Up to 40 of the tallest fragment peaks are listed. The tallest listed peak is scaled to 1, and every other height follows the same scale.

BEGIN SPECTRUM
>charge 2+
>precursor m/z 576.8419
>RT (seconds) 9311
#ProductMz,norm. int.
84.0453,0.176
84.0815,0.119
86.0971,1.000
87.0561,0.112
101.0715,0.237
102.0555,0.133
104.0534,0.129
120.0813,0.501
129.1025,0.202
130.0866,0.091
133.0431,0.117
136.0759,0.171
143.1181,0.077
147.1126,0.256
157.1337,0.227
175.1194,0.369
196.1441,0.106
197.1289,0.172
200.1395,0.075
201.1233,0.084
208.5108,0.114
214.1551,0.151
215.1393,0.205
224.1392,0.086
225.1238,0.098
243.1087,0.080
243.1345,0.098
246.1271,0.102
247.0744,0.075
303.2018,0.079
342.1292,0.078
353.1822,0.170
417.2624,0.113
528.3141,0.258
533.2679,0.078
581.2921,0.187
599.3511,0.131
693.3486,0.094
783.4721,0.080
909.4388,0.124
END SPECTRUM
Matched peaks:
ion	m/z
y1 +K	147.1126
y3 +GV	303.2018
y5 +PQ	528.3141
y6 +A	599.3511
y8 +AL	783.4721
y1-H2O	129.1025
y1-NH3	130.0866
b2-H2O	224.1392
b2-NH3	225.1238
b3-NH3	353.1822
a1	101.0715
a2	214.1551
imm Q-NH3	84.0453
imm K-NH3	84.0815
imm L/I	86.0971
Top candidate: QLQALAPQGVK
ID confidence: high, 99%
Chemical formula: C51H89N15O15; Monoisotopic mass: 1151.6663 Da; Matched intensity: 46%; Bond coverage: 5 of 10; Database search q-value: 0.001; Organism: Felis catus; Measured neutral mass: 1151.669 Da

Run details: The sample originates from Felis catus. Experimental condition: material: brain tissue; health: healthy. The protein sample was treated with trypsin for digestion. Note that the data were acquired on Q Exactive HF with HCD fragmentation.